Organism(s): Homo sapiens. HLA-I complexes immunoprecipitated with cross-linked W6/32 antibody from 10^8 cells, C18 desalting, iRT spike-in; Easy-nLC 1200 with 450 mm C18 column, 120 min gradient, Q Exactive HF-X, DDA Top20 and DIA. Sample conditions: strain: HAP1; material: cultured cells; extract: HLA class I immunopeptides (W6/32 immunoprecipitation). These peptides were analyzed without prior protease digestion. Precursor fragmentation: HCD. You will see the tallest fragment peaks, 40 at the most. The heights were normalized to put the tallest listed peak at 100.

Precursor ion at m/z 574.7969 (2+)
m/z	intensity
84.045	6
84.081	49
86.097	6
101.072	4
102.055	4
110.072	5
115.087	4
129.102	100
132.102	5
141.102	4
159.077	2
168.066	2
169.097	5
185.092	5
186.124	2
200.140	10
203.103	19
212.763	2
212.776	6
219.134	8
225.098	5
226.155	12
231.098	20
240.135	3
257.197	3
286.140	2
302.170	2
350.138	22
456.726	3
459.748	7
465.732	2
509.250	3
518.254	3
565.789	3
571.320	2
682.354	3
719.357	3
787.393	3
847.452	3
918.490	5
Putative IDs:
1. TEAKNEKESL | firm, 99%
PTMs: none | Formula: C47H81N13O20 | Mass error: +6.2 ppm | Share of listed intensity explained: 41% | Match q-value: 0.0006 | Source protein: Chromodomain-helicase-DNA-binding protein 6 (CHD6, Q8TD26) | Organism: Homo sapiens | Residues the ladder does not order: T1-E2, N5-E8
Identified fragments:
84.081,immonium K-NH3
231.098,b2
203.103,a2
219.134,y2
459.748,y8(2+)
84.045,immonium E-H2O
86.097,immonium L/I
918.490,y8
132.102,y1
102.055,immonium E
719.357,y6
509.250,b9(2+)
847.452,y7
456.726,b8-H2O(2+)
565.789,precursor-H2O(2+)
465.732,b8(2+)